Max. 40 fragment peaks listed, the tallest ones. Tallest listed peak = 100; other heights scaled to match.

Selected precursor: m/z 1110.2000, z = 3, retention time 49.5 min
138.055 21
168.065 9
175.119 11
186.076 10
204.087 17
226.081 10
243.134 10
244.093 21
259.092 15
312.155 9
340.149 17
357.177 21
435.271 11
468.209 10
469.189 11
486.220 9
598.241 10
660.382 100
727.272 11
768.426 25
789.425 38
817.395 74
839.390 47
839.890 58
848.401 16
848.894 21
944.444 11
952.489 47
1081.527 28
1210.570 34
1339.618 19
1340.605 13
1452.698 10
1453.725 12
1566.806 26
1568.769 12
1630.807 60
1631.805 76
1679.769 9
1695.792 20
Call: RLSAQFENLMAESRQDLEEEYEPQFLR (very likely)
Molecular formula: C144H222N40O49S; Mass error: -1.5 ppm; Matched intensity: 53%; Species: Homo sapiens; Measured neutral mass: 3327.578 Da; Residues whose order the peaks leave open: R1-R14, Q15-D16, P23-Q24, F25-L26
Fragment assignments: [(175.119, "y(1)"), (226.081, "int. EN-H2O"), (243.134, "int. LE"), (244.093, "int. EN"), (259.092, "int. EE"), (357.177, "int. ENL"), (435.271, "y(3)"), (486.220, "int. QDLE"), (660.382, "y(5)"), (789.425, "y(6)"), (839.390, "y(13)-H2O(2+)"), (839.890, "y(13)-NH3(2+)"), (848.401, "y(13)(2+)"), (952.489, "y(7)"), (1081.527, "y(8)"), (1210.570, "y(9)"), (1339.618, "y(10)"), (1452.698, "y(11)"), (1695.792, "y(13)")]

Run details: The sample under study is from Homo sapiens. Peptides were produced with trypsin as the protease. The technique used to fragment the peptides was HCD.